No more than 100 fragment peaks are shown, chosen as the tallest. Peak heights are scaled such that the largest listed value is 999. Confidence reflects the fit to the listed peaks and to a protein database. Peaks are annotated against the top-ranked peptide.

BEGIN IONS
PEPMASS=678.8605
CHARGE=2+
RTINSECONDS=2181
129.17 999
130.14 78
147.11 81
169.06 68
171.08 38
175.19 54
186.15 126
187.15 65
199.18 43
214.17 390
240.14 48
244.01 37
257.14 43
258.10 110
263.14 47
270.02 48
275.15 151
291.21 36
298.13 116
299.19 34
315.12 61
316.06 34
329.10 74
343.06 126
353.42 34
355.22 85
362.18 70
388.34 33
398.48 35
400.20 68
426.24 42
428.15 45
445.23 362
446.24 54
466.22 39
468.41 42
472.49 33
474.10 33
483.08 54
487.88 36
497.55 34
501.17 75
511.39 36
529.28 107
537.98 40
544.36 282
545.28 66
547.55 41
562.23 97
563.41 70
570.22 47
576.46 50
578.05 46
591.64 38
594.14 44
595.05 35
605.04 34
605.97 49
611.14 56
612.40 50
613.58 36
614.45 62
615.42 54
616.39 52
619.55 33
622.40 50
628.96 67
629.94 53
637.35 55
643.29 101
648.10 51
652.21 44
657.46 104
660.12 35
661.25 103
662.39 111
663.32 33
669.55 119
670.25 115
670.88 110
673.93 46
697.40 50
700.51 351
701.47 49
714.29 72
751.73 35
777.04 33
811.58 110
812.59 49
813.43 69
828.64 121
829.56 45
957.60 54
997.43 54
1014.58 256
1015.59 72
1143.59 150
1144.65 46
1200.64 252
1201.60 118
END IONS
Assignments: a1+ (129.17), b2+ (214.17), y4+ (445.23), y7+ (700.51), y5+ (544.36), y10+ (1014.58), y12+ (1200.64), y2+ (275.15), y11+ (1143.59), b3+ (343.06), a2+ (186.15), y8+ (828.64), y12+ iso1 (1201.60), y8-NH3+ (811.58), y2-NH3+ (258.10), b5+ (529.28), y6+ (643.29), y1+ (147.11), a5+ (501.17), b7+ (714.29), y10+ iso1 (1015.59), b8+ (813.43), b4+ (400.20), y5+ iso1 (545.28), a3+ (315.12), y9+ (957.60), y4+ iso1 (446.24), y8-NH3+ iso1 (812.59), y7+ iso1 (701.47), y11+ iso1 (1144.65), y8+ iso1 (829.56), y2-H2O+ (257.14), y3+ (388.34)
Possible peptides:
1. [+57.0215]-VGEGEQGVVGLQK	favoured
Observed mass: 1355.706 Da

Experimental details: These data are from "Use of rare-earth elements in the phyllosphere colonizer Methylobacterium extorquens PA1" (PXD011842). The sample originates from Methylorubrum extorquens PA1. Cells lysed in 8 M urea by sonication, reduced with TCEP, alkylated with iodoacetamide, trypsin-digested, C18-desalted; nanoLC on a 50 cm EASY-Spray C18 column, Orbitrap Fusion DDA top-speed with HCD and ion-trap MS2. The protease here was trypsin. Instrument: Orbitrap Fusion; fragmentation: HCD. Fragments were measured at unit resolution, so match them within 0.5 m/z.